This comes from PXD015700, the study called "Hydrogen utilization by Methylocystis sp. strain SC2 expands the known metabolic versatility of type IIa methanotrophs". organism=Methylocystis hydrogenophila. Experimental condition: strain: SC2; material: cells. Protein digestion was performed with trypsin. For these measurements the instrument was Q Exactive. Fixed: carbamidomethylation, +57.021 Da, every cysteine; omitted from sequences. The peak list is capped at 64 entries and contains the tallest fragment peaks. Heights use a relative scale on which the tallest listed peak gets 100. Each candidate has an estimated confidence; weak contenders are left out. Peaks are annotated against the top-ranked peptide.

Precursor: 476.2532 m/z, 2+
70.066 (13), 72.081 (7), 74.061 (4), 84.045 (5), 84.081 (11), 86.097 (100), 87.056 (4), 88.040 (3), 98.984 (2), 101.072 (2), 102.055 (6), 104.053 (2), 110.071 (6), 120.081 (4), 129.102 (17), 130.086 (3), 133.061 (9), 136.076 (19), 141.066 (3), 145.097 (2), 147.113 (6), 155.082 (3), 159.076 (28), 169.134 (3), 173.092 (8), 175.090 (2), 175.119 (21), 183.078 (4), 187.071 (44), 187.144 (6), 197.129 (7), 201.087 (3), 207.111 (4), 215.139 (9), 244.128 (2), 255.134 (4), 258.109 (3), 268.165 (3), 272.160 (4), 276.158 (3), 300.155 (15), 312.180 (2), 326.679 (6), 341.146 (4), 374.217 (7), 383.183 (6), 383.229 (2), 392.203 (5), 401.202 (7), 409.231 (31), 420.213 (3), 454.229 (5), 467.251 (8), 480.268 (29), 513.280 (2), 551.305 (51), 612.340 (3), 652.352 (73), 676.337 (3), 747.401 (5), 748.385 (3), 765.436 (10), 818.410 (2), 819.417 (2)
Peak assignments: 175.119 (y1 +R); 312.180 (y2 +H); 409.231 (y3 +P); 480.268 (y4 +A); 551.305 (y5 +A); 276.158 (y5(2+)); 652.352 (y6 +T); 326.679 (y6(2+)); 765.436 (y7 +L); 187.071 (b2 +DA); 300.155 (b3 +L); 401.202 (b4 +T); 392.203 (y3-NH3); 374.217 (y7-H2O(2+)); 454.229 (b5-H2O); 88.040 (a1); 159.076 (a2); 272.160 (a3); 467.251 (parent-H2O(2+)); 145.097 (int(TA-CO)); 155.082 (int(TA-H2O)); 173.092 (int(TA)); 187.144 (int(LT-CO)); 197.129 (int(LT-H2O)); 215.139 (int(LT)); 244.128 (int(TAA)); 70.066 (Imm-P); 74.061 (Imm-T); 86.097 (Imm-L/I); 110.071 (Imm-H)
Matches:
  DALTAAPHR (0.99)
PTMs: none
Formula: C40H66N14O13
Precursor error: -1.6 ppm
Intensity explained: 76%
Cleavages seen: 7 of 8
Measured neutral mass: 950.492 Da
Residues the ladder does not order: D1-A2